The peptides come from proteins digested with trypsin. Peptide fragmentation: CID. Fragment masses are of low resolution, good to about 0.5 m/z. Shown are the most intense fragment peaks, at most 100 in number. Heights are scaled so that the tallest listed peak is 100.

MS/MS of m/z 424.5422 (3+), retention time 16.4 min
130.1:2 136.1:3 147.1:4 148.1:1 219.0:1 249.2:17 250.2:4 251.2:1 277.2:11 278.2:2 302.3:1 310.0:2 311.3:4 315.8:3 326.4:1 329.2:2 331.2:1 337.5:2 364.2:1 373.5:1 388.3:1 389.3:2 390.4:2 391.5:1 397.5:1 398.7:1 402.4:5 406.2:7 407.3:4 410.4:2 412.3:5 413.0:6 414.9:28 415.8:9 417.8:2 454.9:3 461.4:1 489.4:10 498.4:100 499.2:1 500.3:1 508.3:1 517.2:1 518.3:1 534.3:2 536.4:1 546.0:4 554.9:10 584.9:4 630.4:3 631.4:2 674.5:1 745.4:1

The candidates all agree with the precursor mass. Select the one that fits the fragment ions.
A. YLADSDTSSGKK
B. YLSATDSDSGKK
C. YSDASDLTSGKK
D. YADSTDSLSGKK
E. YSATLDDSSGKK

Candidate B. Matched b and y ions stand at 4 for A, 9 for B, 4 for C, 5 for D and 5 for E.

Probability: 0.99
Matched peaks:
147.1,y1
249.2,a2
277.2,b2
311.3,y6^2
454.9,y9^2
489.4,y10-18^2
498.4,y10^2
534.3,y5
546.0,y11-18^2
554.9,y11^2